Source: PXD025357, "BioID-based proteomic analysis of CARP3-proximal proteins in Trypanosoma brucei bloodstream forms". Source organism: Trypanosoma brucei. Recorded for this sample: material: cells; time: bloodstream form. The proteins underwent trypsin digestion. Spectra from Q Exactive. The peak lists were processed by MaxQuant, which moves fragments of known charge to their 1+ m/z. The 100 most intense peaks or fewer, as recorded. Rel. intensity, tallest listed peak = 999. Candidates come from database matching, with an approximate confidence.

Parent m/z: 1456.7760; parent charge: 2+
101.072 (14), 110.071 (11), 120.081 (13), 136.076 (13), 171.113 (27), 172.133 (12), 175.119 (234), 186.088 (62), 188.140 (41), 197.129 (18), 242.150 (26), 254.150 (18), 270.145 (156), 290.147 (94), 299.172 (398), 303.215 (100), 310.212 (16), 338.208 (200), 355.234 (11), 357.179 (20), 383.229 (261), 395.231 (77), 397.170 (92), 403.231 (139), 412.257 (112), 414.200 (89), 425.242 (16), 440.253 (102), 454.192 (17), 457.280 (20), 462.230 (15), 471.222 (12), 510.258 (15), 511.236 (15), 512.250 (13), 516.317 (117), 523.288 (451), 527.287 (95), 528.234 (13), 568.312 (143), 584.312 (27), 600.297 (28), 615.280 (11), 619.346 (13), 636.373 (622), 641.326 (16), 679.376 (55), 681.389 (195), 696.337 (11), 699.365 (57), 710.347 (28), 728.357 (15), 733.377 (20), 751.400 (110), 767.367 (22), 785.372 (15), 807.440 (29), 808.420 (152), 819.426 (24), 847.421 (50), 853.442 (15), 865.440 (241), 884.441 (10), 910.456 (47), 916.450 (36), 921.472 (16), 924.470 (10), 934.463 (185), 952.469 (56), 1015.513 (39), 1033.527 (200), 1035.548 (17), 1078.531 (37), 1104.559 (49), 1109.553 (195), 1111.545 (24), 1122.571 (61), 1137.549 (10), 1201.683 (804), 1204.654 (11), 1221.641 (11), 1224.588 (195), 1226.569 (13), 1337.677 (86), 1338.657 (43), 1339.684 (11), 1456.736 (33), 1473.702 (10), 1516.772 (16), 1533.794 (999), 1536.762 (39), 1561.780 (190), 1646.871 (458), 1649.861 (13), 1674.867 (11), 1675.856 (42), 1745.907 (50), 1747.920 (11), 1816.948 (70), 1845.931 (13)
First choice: (+27.99)-QILGQLDGGSVAVLPVIDSTNQYLLDR
Match confidence: favoured
Runners-up: -
Annotated peaks: 101.07 -> Imm-Q, 136.08 -> Imm-Y, 171.11 -> internal LG, 175.12 -> y1, 186.09 -> internal GQ, 197.13 -> internal PV, 242.15 -> a2, 270.15 -> b2, 290.15 -> y2, 299.17 -> internal LGQ, 310.21 -> internal VLP, 355.23 -> a3, 357.18 -> internal QLD, 383.23 -> b3, 403.23 -> y3, 412.26 -> a4, 414.20 -> internal GQLD, 425.24 -> internal PVID, 440.25 -> b4, 516.32 -> y4, 568.31 -> b5, 679.38 -> y5, 681.39 -> b6, 807.44 -> y6, 853.44 -> b8, 910.46 -> b9, 921.47 -> y7, 1109.55 -> y9, 1224.59 -> y10, 1337.68 -> y11, 1516.77 -> y13-NH3, 1533.79 -> y13, 1646.87 -> y14, 1816.95 -> y16